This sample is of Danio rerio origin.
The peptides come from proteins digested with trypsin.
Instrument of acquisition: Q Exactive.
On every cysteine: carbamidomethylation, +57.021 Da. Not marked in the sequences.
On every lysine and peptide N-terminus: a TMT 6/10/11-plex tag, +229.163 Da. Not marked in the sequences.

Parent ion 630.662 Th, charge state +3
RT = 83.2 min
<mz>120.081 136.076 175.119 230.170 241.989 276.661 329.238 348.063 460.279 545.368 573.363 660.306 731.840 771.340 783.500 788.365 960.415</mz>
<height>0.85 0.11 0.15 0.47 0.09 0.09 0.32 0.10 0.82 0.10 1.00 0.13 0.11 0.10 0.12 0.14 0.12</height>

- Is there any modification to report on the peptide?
  No, nothing to report.

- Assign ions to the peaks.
  175.119  y1+ +R
660.306  y6+
788.365  y7+ +Q
960.415  y9+ +GD
329.238  b1+ +V
460.279  b2+ +M
573.363  b3+ +L
783.500  b5+ +PL
771.340  y7-NH3+
545.368  a3+
120.081  imm. F
230.170  whole tag

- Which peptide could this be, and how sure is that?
  - VMLPLFGDQGDNAQR (confidence 0.99)

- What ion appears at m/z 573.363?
  The peak at m/z 573.363 comes from b3+, that is, the first 3 residues (VML), charge 1+.

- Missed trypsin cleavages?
  No missed sites.

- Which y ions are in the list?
  y1, y6, y7 and y9.